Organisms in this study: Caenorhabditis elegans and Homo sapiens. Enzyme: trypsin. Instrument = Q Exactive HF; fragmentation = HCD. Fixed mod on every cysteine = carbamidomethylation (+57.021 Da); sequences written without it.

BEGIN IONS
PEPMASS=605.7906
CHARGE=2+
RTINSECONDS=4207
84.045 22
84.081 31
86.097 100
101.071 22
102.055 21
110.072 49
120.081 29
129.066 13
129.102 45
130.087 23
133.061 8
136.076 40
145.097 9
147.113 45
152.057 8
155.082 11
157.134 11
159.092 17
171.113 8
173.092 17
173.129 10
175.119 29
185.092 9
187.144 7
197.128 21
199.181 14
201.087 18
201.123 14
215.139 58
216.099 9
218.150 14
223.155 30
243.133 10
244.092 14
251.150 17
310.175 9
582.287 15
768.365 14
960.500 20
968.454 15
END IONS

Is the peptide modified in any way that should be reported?
No, nothing to report.

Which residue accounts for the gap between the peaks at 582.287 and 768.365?
The gap comes to 186.078. The residue that fits is tryptophan (W), residue mass 186.079.

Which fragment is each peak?
147.11 → y1 +K
310.18 → y2 +Y
582.29 → y5 +GNT
768.37 → y6 +W
243.13 → b2 +EI
129.10 → y1-H2O
130.09 → y1-NH3
102.06 → a1
215.14 → a2
173.09 → AE-CO internal
201.09 → AE internal
216.10 → NT internal
84.05 → Imm-E-H2O
84.08 → Imm-K-NH3
86.10 → Imm-L/I
136.08 → Imm-Y
159.09 → Imm-W

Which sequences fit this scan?
- EIAEWGNTYK - 99%

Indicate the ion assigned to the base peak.
m/z 86.097 is labelled Imm-L/I, which refers to the immonium ion of leucine or isoleucine.